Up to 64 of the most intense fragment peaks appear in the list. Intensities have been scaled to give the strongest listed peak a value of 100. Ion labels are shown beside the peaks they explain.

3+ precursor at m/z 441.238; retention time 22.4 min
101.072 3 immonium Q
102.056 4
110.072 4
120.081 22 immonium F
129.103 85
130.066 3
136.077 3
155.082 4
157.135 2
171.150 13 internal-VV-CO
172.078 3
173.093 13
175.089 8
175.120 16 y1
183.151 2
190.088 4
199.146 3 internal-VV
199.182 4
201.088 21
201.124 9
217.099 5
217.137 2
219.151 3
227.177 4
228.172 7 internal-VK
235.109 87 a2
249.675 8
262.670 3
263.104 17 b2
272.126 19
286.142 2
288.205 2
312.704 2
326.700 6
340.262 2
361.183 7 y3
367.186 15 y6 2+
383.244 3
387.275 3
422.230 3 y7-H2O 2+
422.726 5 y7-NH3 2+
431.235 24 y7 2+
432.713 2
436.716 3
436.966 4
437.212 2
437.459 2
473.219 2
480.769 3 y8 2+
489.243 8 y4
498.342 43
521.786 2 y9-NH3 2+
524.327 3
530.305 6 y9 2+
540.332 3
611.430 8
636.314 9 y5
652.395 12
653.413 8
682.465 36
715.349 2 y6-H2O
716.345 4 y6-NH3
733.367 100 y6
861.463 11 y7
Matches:
- DFVVKPFQADR	almost certain, 99%
Mods: none
Calculated mass: 1320.6826 Da
Share of listed intensity explained: 50%
From protein: Stage 0 sporulation protein A homolog (DEACI_0261, A0A8S0W9X6)
Location: 100-110
Order taken from the database: D1-F2, A9-D10
Apparently also in the isolation window: AEALPLIR/2 at m/z 441.78, with b2 (201.088), b3 (272.126), y2 (288.205), y4 (498.342), y5 (611.430), y6 (682.465)

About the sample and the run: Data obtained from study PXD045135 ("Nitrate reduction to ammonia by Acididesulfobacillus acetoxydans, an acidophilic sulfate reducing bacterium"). Source organism: Acididesulfobacillus acetoxydans. Peptides were generated by digestion with trypsin. Mass spectrometer: Orbitrap Exploris 480. Fragmentation method: HCD.